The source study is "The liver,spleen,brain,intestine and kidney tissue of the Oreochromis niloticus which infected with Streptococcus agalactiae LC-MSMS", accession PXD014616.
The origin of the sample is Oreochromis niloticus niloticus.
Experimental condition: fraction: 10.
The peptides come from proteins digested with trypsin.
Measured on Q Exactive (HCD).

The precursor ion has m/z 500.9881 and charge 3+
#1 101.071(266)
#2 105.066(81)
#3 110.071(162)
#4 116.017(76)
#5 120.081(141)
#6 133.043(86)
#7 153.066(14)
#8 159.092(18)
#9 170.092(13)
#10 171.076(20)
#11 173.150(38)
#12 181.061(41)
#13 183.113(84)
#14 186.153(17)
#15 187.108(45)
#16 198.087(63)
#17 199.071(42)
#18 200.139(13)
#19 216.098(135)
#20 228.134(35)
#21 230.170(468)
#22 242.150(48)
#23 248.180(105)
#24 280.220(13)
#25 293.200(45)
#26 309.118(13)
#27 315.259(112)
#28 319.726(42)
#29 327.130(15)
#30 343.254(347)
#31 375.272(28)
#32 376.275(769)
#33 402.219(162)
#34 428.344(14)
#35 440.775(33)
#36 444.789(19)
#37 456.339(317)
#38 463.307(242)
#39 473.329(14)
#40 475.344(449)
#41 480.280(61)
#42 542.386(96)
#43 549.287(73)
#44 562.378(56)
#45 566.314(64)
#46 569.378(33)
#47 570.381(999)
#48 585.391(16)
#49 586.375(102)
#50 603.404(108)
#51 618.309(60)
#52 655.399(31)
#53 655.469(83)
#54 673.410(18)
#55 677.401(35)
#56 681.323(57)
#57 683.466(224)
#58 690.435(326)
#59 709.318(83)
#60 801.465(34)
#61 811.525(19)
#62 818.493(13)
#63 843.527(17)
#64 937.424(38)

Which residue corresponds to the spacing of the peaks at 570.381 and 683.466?
Spacing 113.085 -> leucine or isoleucine (L/I), residue mass 113.084.

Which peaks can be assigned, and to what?
ion	m/z
immonium Q	101.071
internal QS-H2O	198.087
internal LN-CO	200.139
internal QS	216.098
internal LN	228.134
tag ion	230.170
internal LQ	242.150
a1+	315.259
b1+	343.254
y1+	376.275
a2+	428.344
b2+	456.339
y2+	475.344
a3+	542.386
b3+	570.381
y3-H2O+	585.391
y3-NH3+	586.375
y3+	603.404
a4+	655.469
y4-NH3+	673.410
b4+	683.466
y4+	690.435
y5-NH3+	801.465
b5+	811.525
y5+	818.493

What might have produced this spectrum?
{"[TMT6plex]-ILNLQSQVK[TMT6plex]": 0.99}
Likely interfering peptide: [TMT6plex]-GDFC[Carbamidomethyl]IDVSK[TMT6plex], 3+, precursor 500.27. Ions: b2+ 402.219, y2+ 463.307, b3+ 549.287, y3+ 562.378, y4+ 677.401, b4+ 709.318, b6+ 937.424